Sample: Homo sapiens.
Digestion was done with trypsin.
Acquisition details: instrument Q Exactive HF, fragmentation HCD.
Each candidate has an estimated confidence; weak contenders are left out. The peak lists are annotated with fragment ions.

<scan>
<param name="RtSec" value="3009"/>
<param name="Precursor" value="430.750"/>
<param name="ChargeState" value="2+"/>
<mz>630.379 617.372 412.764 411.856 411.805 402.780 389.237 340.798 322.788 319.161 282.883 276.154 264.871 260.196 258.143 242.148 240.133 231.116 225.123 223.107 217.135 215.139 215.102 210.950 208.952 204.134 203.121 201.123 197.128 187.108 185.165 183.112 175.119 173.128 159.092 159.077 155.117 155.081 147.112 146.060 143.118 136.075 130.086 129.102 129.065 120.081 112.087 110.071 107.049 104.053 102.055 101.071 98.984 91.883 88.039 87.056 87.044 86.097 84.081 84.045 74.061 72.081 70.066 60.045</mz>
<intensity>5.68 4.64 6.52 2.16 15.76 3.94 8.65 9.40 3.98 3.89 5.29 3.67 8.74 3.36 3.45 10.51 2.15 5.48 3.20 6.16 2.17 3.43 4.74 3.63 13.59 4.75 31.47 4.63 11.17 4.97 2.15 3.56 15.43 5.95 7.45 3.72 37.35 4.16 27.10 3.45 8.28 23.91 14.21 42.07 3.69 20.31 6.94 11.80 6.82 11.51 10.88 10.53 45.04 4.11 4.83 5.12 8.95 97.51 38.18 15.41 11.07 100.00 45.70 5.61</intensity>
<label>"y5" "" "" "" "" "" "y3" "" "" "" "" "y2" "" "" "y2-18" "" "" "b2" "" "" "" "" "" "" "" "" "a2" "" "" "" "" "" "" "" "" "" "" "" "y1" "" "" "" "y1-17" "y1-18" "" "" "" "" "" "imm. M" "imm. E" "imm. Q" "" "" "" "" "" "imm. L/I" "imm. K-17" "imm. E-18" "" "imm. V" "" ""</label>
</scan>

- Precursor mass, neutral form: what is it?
  Evaluating 2 × (m/z − 1.00728) gives 859.485 Da.

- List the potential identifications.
  VMLQLEK 90%